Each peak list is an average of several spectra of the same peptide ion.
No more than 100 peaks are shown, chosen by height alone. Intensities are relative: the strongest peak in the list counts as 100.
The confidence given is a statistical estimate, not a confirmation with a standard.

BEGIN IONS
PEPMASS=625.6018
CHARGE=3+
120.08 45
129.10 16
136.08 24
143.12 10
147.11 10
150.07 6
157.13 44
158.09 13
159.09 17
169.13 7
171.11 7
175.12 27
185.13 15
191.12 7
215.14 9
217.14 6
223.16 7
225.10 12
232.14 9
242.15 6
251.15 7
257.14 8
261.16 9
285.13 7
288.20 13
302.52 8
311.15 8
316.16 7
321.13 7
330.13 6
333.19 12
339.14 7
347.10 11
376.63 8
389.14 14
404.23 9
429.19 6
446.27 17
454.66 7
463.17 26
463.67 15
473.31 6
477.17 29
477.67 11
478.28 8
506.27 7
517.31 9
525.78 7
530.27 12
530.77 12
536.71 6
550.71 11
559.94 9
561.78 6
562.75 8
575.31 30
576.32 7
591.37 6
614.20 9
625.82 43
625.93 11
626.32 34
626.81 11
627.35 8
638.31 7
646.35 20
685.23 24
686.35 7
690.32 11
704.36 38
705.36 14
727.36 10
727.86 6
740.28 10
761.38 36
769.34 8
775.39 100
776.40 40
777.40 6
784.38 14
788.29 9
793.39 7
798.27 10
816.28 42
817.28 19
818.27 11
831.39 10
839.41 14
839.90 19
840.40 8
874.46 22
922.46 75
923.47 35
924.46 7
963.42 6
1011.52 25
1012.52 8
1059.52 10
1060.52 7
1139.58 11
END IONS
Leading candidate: GGSHC(cam)DAMHFAEELTGR
Confidence: firm
Modifications: carbamidomethylation on C5; Molecular formula: C76H115N25O27S2; Calculated monoisotopic mass: 1873.7836 Da; Share of listed intensity explained: 51%; Cleavages seen: 12 of 16; Organism: Escherichia coli; Residues the ladder does not order: G1-H4, C5-D6
Peak identities:
775.39 → y7
922.46 → y8
120.08 → immonium F
816.28 → b8
776.40 → y7 isotope
704.36 → y6
923.47 → y8 isotope
575.31 → y5
477.17 → b9(2+)
175.12 → y1
685.23 → b7
817.28 → b8 isotope
446.27 → y4
705.36 → y6 isotope
158.09 → y1-NH3
530.77 → y9(2+) isotope
333.19 → y3
530.27 → y9(2+)
225.10 → internal SH
477.67 → b9(2+) isotope
550.71 → b10(2+)
818.27 → b8 2nd isotope
347.10 → internal C(cam)DA
798.27 → b8-H2O
1059.52 → y9
614.20 → b6
232.14 → y2
215.14 → internal LT
788.29 → a8
257.14 → internal HF-CO
311.15 → a4
576.32 → y5 isotope
339.14 → b4
285.13 → internal HF
316.16 → y3-NH3
924.46 → y8 2nd isotope
686.35 → y6-H2O
321.13 → b4-H2O
1060.52 → y9 isotope
777.40 → y7 2nd isotope
330.13 → internal AEE

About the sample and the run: Taxonomy: Escherichia coli. Method used for fragmentation: HCD.